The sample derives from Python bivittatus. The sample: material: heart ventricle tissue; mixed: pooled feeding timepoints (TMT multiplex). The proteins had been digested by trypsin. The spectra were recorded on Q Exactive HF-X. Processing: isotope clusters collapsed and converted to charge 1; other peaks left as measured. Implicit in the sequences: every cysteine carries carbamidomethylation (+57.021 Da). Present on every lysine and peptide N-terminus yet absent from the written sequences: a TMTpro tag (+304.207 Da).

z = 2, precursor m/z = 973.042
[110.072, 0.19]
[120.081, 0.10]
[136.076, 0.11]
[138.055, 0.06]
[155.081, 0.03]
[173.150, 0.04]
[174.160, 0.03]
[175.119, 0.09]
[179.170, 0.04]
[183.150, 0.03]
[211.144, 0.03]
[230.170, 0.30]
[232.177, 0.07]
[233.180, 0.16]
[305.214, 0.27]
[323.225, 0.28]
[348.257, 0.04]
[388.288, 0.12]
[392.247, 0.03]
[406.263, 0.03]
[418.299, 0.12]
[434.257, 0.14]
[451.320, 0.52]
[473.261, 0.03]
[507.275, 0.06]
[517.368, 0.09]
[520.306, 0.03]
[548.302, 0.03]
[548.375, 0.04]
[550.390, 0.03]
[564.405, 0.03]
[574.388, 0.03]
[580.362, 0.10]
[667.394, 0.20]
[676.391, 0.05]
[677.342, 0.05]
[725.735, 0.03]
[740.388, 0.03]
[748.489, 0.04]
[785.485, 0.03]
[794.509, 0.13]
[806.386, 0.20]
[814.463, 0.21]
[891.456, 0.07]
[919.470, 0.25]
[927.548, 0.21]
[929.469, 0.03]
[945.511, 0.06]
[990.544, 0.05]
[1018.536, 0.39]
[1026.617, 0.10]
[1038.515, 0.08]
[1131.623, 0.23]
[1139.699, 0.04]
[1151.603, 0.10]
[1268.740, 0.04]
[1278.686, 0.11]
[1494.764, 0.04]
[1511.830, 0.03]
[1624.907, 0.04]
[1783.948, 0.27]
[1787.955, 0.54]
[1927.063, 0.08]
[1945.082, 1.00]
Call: ENEELVLFSEK
How sure: 0.99
PTMs: only the fixed ones
Theoretical neutral mass: 1944.0701 Da
Cleavages seen: 10 of 10
Protein match: Sorting nexin (SNX33, A0A9F2R1I4)
Residues: 23-33
Protein's organism: Python bivittatus
Precursor neutral mass: 1944.069 Da
Order not fixed by the main ion series: none
Peak labels:
[110.072, 0.19] = ?
[120.081, 0.10] = immonium F
[136.076, 0.11] = ?
[138.055, 0.06] = ?
[155.081, 0.03] = ?
[173.150, 0.04] = ?
[174.160, 0.03] = ?
[175.119, 0.09] = ?
[179.170, 0.04] = ?
[183.150, 0.03] = ?
[211.144, 0.03] = ?
[230.170, 0.30] = ?
[232.177, 0.07] = ?
[233.180, 0.16] = ?
[305.214, 0.27] = cleaved tag
[323.225, 0.28] = ?
[348.257, 0.04] = ?
[388.288, 0.12] = ?
[392.247, 0.03] = ?
[406.263, 0.03] = a1
[418.299, 0.12] = ?
[434.257, 0.14] = b1
[451.320, 0.52] = y1
[473.261, 0.03] = ?
[507.275, 0.06] = ?
[517.368, 0.09] = ?
[520.306, 0.03] = a2
[548.302, 0.03] = b2
[548.375, 0.04] = ?
[550.390, 0.03] = ?
[564.405, 0.03] = ?
[574.388, 0.03] = ?
[580.362, 0.10] = y2
[667.394, 0.20] = y3
[676.391, 0.05] = ?
[677.342, 0.05] = b3
[725.735, 0.03] = ?
[740.388, 0.03] = ?
[748.489, 0.04] = ?
[785.485, 0.03] = ?
[794.509, 0.13] = ?
[806.386, 0.20] = b4
[814.463, 0.21] = y4
[891.456, 0.07] = ?
[919.470, 0.25] = b5
[927.548, 0.21] = y5
[929.469, 0.03] = ?
[945.511, 0.06] = ?
[990.544, 0.05] = a6
[1018.536, 0.39] = b6
[1026.617, 0.10] = y6
[1038.515, 0.08] = ?
[1131.623, 0.23] = b7
[1139.699, 0.04] = y7
[1151.603, 0.10] = ?
[1268.740, 0.04] = y8
[1278.686, 0.11] = b8
[1494.764, 0.04] = b10
[1511.830, 0.03] = y10
[1624.907, 0.04] = ?
[1783.948, 0.27] = ?
[1787.955, 0.54] = ?
[1927.063, 0.08] = ?
[1945.082, 1.00] = precursor